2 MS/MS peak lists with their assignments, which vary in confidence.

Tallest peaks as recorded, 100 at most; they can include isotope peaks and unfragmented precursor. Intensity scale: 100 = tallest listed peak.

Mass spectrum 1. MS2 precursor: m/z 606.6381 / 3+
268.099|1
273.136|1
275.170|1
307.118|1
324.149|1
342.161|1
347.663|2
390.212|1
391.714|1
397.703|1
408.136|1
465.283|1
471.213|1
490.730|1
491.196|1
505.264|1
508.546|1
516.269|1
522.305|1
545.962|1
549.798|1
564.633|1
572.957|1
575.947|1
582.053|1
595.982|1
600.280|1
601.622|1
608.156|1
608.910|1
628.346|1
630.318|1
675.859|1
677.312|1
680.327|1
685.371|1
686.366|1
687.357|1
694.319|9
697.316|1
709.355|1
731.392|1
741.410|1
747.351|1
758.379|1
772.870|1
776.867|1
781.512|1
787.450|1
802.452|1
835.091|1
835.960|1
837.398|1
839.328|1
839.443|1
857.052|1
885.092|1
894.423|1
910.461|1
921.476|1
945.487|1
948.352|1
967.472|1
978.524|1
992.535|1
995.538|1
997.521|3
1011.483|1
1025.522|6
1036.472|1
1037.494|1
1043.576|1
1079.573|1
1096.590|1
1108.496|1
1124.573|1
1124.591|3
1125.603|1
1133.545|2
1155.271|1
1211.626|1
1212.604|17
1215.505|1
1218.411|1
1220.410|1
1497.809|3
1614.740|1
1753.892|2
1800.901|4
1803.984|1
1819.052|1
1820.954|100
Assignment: LK(+86.04)HYGPGWVSM(+15.99)ANAGK
Probability: 35%
Other candidates: none of these 65%
Marked peaks:
275.170 y3
347.663 y7^2
391.714 b6^2
465.283 b3
628.346 b4
630.318 y7-CH4SO
677.312 y13^2
685.371 b5
694.319 y7
839.443 b7
997.521 a8
1025.522 b8
1096.590 a9
1124.591 b9
1125.603 b9 M+1
1133.545 y11
1211.626 b10

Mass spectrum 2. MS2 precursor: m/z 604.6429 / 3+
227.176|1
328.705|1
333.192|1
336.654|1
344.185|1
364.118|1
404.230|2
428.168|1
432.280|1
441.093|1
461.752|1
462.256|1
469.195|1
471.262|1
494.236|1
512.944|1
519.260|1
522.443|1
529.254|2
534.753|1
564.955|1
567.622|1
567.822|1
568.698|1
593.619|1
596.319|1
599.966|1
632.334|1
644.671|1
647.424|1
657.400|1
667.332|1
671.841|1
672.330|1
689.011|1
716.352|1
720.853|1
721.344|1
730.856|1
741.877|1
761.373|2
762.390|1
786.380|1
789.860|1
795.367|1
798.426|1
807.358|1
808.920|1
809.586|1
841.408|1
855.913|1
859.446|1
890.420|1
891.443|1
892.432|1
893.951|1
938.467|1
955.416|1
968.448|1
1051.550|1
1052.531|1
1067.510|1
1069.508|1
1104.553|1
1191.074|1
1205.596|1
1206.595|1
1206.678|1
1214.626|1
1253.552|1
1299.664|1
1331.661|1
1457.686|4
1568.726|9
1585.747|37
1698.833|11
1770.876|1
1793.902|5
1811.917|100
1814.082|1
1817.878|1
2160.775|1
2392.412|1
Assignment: LLQDHTK(+86.04)EELDAWK
Probability: 85%
Other candidates: none of these 15%
Precursor mass error: -1.8 ppm
Order not shown by the fragments: W13-K14
Marked peaks:
227.176 b2
333.192 y2
404.230 y3
461.752 b7^2
494.236 internal LQDH
519.260 y4
529.254 y12^3
632.334 y5
671.841 y10^2
761.373 y6
841.408 y13-NH3^2
890.420 y7
1051.550 b8
1104.553 y8
1205.596 y9
1206.595 y9 M+1
1457.686 y11
1568.726 y12-NH3
1585.747 y12
1698.833 y13
1811.917 prec

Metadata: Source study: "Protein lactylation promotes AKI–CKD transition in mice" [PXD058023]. Material from Mus musculus was analysed. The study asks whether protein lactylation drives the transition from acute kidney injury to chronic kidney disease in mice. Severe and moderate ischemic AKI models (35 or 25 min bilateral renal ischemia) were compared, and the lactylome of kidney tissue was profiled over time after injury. The digestion used trypsin. The peptides were measured on timsTOF Pro. Peaks come from MaxQuant's processed lists, in which most multiply charged fragments are given as 1+.